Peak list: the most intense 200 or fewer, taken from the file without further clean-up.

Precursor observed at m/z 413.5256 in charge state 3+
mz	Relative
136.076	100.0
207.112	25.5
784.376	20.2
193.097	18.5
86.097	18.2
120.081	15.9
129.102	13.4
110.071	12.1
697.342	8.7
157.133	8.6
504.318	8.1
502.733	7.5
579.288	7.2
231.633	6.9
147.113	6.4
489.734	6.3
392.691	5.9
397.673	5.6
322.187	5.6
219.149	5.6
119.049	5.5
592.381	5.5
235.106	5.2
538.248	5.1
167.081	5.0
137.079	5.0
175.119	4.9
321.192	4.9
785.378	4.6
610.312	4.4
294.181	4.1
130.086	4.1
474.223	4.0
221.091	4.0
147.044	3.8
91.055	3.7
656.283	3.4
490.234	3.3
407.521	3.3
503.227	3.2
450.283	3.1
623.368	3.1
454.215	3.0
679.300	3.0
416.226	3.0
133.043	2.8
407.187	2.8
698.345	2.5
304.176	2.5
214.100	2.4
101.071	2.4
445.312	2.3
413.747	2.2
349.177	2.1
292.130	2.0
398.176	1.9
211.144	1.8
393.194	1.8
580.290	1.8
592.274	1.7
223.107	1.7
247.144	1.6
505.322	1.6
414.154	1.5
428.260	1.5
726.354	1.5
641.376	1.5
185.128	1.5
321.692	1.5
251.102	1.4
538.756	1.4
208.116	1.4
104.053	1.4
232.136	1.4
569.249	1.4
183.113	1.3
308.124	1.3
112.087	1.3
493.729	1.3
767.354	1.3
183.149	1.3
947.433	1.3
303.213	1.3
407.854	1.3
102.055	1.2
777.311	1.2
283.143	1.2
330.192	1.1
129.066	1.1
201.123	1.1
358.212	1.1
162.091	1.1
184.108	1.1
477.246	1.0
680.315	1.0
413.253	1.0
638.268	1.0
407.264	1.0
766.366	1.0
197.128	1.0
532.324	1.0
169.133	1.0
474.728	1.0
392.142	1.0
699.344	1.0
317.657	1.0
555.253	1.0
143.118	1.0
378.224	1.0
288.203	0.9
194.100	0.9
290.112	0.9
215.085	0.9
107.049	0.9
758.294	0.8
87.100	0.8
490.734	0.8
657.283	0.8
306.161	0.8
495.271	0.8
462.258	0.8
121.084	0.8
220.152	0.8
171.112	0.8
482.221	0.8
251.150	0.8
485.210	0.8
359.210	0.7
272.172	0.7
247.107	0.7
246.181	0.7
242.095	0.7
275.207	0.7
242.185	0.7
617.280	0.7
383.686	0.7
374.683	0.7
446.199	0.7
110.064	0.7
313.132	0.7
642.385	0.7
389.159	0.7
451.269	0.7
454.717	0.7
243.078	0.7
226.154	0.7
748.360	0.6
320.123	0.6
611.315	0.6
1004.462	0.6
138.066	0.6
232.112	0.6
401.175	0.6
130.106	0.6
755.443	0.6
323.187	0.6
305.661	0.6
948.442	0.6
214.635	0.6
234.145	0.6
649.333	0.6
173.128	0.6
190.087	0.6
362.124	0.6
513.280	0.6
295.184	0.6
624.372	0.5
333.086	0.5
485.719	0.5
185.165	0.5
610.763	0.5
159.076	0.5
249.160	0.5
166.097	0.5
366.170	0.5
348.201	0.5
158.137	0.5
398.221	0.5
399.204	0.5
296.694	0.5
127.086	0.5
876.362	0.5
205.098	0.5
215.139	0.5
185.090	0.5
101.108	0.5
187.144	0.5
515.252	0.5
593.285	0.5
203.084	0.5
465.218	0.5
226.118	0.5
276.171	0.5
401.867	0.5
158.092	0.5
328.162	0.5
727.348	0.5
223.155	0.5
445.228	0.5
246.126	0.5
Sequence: YAGYSSC[Carbamidomethyl]FRK
Confidence in the match: 99%
Monoisotopic mass: 1237.5550 Da
Mass error: -0.0 ppm
Intensity explained: 56%
Backbone bonds with an ion: 9 of 9
Species: Arabidopsis thaliana
Measured neutral mass: 1237.555 Da
Fragment matches: 101.071 int AG-28; 101.108 immonium K; 112.087 immonium R-17; 120.081 immonium F; 121.084 immonium F iso1; 129.066 int AG; 129.102 y1-18; 130.086 y1-17; 130.106 y1-18 iso1; 133.043 immonium C(cam); 136.076 immonium Y; 137.079 immonium Y iso1; 147.113 y1; 193.097 int GY-28; 194.100 int GY-28 iso1; 207.112 a2; 208.116 a2 iso1; 221.091 int GY; 223.107 int YS-28; 235.106 b2; 251.102 int YS; 290.112 int GYS-18; 292.130 b3; 303.213 y2; 304.176 int FR; 305.661 y4^2+; 308.124 int GYS; 349.177 y5^2+; 383.686 y6-18^2+; 392.691 y6^2+; 393.194 y6^2+ iso1; 407.521 prec-18^3+; 407.854 prec-18^3+ iso1; 450.283 y3; 465.218 y7-18^2+; 474.223 y7^2+; 474.728 y7^2+ iso1; 493.729 y8-18^2+; 502.733 y8^2+; 503.227 y8^2+ iso1; 538.248 y9^2+; 538.756 y9^2+ iso1; 593.285 y4-17; 610.312 y4; 611.315 y4 iso1; 680.315 y5-17; 697.342 y5; 698.345 y5 iso1; 699.344 y5 iso2; 766.366 y6-18; 767.354 y6-17; 784.376 y6; 785.378 y6 iso1; 947.433 y7; 948.442 y7 iso1; 1004.462 y8

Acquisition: Sample: Arabidopsis thaliana. Arabidopsis plants expressing tagged URT1 or a mutant form (m1URT1) were used for immunoprecipitation with formaldehyde crosslinking, followed by LC-MS/MS to find URT1 interacting proteins. Tagged-URT1 pull-downs were compared with control pull-downs from Col-0 or GFP-only plants.